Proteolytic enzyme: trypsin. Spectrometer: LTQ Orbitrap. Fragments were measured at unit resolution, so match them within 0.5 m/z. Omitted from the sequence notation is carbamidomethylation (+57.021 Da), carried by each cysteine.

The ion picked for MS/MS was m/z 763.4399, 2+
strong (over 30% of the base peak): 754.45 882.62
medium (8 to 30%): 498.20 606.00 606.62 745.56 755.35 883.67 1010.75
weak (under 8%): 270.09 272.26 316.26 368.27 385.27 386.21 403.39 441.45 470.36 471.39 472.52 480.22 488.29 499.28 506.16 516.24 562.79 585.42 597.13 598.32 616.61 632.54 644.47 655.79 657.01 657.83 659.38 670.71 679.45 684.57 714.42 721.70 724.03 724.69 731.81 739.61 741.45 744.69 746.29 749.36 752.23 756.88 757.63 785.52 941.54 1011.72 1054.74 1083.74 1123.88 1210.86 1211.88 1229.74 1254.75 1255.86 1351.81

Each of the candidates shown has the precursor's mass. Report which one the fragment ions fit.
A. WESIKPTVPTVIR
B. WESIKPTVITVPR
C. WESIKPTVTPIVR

Pick B, WESIKPTVITVPR. b and y ions with a match: 21 for A, 24 for B and 20 for C.

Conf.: 0.99
Assigned peaks:
* 272.26 = y(2)
* 472.52 = y(4)
* 585.42 = y(5)
* 882.62 = y(8)
* 1010.75 = y(9)
* 506.16 = y(9)^2
* 1123.88 = y(10)
* 1210.86 = y(11)
* 606.00 = y(11)^2
* 670.71 = y(12)^2
* 316.26 = b(2)
* 403.39 = b(3)
* 516.24 = b(4)
* 644.47 = b(5)
* 741.45 = b(6)
* 941.54 = b(8)
* 1254.75 = b(11)
* 385.27 = b(3)-H2O
* 498.20 = b(4)-H2O
* 754.45 = precursor-H2O^2
* 386.21 = b(3)-H2O isotope
* 499.28 = b(4)-H2O isotope
* 883.67 = y(8) isotope
* 1011.72 = y(9) isotope
* 1211.88 = y(11) isotope
* 1255.86 = b(11) isotope